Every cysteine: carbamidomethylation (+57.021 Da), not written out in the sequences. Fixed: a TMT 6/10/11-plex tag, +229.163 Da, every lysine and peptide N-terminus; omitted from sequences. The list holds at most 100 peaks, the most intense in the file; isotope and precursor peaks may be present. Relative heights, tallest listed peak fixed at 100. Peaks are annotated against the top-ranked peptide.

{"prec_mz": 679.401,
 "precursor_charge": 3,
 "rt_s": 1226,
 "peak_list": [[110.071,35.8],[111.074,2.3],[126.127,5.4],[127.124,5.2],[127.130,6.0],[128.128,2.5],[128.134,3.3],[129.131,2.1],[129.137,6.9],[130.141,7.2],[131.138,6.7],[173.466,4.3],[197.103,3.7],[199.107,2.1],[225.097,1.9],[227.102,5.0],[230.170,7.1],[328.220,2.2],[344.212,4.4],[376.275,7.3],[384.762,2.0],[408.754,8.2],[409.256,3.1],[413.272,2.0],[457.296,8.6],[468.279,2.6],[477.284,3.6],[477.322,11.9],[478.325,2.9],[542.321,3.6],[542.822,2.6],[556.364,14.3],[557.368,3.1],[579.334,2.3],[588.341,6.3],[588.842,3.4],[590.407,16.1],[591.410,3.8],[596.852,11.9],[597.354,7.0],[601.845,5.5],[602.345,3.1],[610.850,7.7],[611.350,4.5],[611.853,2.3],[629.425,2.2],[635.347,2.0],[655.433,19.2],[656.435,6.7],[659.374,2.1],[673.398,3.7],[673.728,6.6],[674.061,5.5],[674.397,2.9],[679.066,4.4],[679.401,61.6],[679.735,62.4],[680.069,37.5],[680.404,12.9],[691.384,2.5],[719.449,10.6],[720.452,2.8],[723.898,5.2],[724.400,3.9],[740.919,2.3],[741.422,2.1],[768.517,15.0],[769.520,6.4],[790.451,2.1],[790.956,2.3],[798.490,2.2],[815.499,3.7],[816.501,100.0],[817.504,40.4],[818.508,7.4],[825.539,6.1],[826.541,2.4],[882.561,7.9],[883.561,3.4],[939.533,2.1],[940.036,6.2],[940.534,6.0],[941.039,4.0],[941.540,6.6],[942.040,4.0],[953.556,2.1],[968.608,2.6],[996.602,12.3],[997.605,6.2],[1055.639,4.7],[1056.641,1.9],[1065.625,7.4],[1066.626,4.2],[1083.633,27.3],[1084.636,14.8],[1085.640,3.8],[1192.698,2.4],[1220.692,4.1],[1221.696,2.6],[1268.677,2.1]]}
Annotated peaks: immonium H 110.07, immonium H isotope 111.07, reporter ion 126.13, reporter ion 127.12, reporter ion 127.13, reporter ion 128.13, reporter ion 128.13, reporter ion 129.13, reporter ion 129.14, reporter ion 130.14, reporter ion 131.14, internal-SH-CO 197.10, internal-PE-CO 199.11, internal-SH 225.10, internal-PE 227.10, cleaved tag 230.17, b(1)+ 344.21, y(1)+ 376.28, y(5)++ 408.75, y(5)++ isotope 409.26, b(2)+ 457.30, y(6)-H2O++ 468.28, y(6)++ 477.28, y(2)+ 477.32, y(2)+ isotope 478.33, b(3)+ 556.36, b(3)+ isotope 557.37, y(3)+ 590.41, y(3)+ isotope 591.41, b(10)-H2O++ 601.85, b(10)-H2O++ isotope 602.35, b(10)++ 610.85, b(10)++ isotope 611.35, b(10)++ 2nd isotope 611.85, b(4)+ 655.43, b(4)+ isotope 656.44, b(11)++ 659.37, parent-H2O+++ 673.40, parent-NH3+++ 673.73, parent-NH3+++ isotope 674.06, parent-NH3+++ 2nd isotope 674.40, parent+++ 679.40, parent+++ isotope 679.74, parent+++ 2nd isotope 680.07, parent+++ 3rd isotope 680.40, y(11)++ 691.38, y(4)+ 719.45, y(4)+ isotope 720.45, b(12)++ 723.90, b(12)++ isotope 724.40, y(12)++ 740.92, y(12)++ isotope 741.42, b(5)+ 768.52, b(5)+ isotope 769.52, y(13)++ 790.45, y(13)++ isotope 790.96, y(5)-H2O+ 798.49, y(5)+ 816.50, y(5)+ isotope 817.50, y(5)+ 2nd isotope 818.51, b(6)+ 825.54, b(6)+ isotope 826.54, b(7)+ 882.56, b(7)+ isotope 883.56, y(6)+ 953.56, a(8)+ 968.61, b(8)+ 996.60, b(8)+ isotope 997.61, a(9)+ 1055.64, a(9)+ isotope 1056.64, b(9)-H2O+ 1065.63, b(9)-H2O+ isotope 1066.63, b(9)+ 1083.63, b(9)+ isotope 1084.64, b(9)+ 2nd isotope 1085.64, a(10)+ 1192.70, b(10)+ 1220.69, b(10)+ isotope 1221.70, y(10)+ 1268.68
Leading candidate: NIVVLGGNSHPELTK (confidence 99%)
Formula: C85[13C]8H156N22[15N]2O26 | Matched intensity: 90% | Backbone bonds with an ion: 14 of 14 | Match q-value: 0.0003 | Protein: ribose-phosphate diphosphokinase (CTHT_0004740, G0RXY6) | Location: 4-18 | Order not shown by the fragments: none

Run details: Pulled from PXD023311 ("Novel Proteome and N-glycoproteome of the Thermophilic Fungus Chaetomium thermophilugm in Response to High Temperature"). Source organism: Thermochaetoides thermophila. Conditions of this sample: strain: CGMCC 3.17990; material: mycelium; medium: CCM medium; time: 3 days growth; temperature: 30, 50 and 55 °C mixed in one TMT set; fraction: 13. enzyme=trypsin. The spectra come from Q Exactive Plus, and fragmentation was by HCD.